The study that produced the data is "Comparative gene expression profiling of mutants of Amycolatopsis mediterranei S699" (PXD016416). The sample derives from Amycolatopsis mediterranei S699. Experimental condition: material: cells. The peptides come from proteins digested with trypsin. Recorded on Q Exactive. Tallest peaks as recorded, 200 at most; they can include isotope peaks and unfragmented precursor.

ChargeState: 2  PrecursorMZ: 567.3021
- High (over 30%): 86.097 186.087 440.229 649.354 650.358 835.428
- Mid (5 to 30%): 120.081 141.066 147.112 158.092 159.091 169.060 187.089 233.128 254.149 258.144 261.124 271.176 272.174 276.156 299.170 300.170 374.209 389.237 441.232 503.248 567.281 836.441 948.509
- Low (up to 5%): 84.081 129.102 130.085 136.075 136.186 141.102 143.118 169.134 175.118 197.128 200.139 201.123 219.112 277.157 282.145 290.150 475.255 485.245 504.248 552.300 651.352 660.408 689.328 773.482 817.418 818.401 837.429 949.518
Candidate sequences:
* ANLWPYLEK (99%)
Calculated mass: 1132.5917 Da
Error: -1.8 ppm
Share of listed intensity explained: 79%
Bond coverage: 7 of 8
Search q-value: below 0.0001
Taxon: Amycolatopsis mediterranei
Labelled peaks:
| m/z | ion |
|---|---|
| 84.081 | imm(K-NH3) |
| 86.097 | imm(L/I) |
| 129.102 | y1-H2O+ |
| 130.085 | y1-NH3+ |
| 136.075 | imm(Y) |
| 147.112 | y1+ |
| 158.092 | a2+ |
| 159.091 | imm(W) |
| 169.060 | b2-NH3+ |
| 186.087 | b2+ |
| 187.089 | b2+ iso1 |
| 233.128 | internal PY-CO |
| 258.144 | y2-H2O+ |
| 261.124 | internal PY |
| 271.176 | a3+ |
| 272.174 | internal LW-CO |
| 276.156 | y2+ |
| 277.157 | y2+ iso1 |
| 282.145 | b3-NH3+ |
| 299.170 | b3+ |
| 300.170 | internal LW |
| 374.209 | internal PYL |
| 389.237 | y3+ |
| 485.245 | b4+ |
| 503.248 | internal PYLE |
| 504.248 | internal PYLE iso1 |
| 552.300 | y4+ |
| 649.354 | y5+ |
| 650.358 | y5+ iso1 |
| 817.418 | y6-H2O+ |
| 818.401 | y6-NH3+ |
| 835.428 | y6+ |
| 948.509 | y7+ |
| 949.518 | y7+ iso1 |